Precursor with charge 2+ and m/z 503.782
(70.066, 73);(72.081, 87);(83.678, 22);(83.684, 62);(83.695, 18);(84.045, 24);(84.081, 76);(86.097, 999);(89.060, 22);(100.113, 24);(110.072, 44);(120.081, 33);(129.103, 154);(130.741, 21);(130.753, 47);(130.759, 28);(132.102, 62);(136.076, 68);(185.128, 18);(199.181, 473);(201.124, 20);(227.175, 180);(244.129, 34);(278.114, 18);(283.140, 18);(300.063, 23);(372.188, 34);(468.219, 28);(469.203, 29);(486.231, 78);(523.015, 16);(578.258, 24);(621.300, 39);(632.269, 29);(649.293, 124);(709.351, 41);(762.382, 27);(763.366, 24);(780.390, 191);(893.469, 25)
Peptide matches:
- ILAGDKNYI (near certain)
Molecular formula: C46H75N11O14
Calculated monoisotopic mass: 1005.5495 Da
Explained intensity: 68%
Backbone bonds with an ion: 4 of 8
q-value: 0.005
Observed mass: 1005.549 Da
Fragment matches:
(70.066, 73) [unassigned];(72.081, 87) [unassigned];(83.678, 22) [unassigned];(83.684, 62) [unassigned];(83.695, 18) [unassigned];(84.045, 24) [unassigned];(84.081, 76) [immonium K-NH3];(86.097, 999) [immonium L/I];(89.060, 22) [unassigned];(100.113, 24) [unassigned];(110.072, 44) [unassigned];(120.081, 33) [unassigned];(129.103, 154) [unassigned];(130.741, 21) [unassigned];(130.753, 47) [unassigned];(130.759, 28) [unassigned];(132.102, 62) [y1];(136.076, 68) [immonium Y];(185.128, 18) [internal-LA];(199.181, 473) [a2];(201.124, 20) [unassigned];(227.175, 180) [b2];(244.129, 34) [internal-DK];(278.114, 18) [internal-NY];(283.140, 18) [unassigned];(300.063, 23) [unassigned];(372.188, 34) [internal-AGDK];(468.219, 28) [unassigned];(469.203, 29) [unassigned];(486.231, 78) [unassigned];(523.015, 16) [unassigned];(578.258, 24) [unassigned];(621.300, 39) [unassigned];(632.269, 29) [unassigned];(649.293, 124) [unassigned];(709.351, 41) [y6];(762.382, 27) [y7-H2O];(763.366, 24) [y7-NH3];(780.390, 191) [y7];(893.469, 25) [y8]

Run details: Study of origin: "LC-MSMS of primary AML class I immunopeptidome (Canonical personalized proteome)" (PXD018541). In terms of species, the sample is from Homo sapiens. Experimental condition: material: leukemic blasts; clinical group: acute myeloid leukemia; extract: MHC class I peptides. Sample preparation did not include digestion with a protease. Recorded on Q Exactive HF.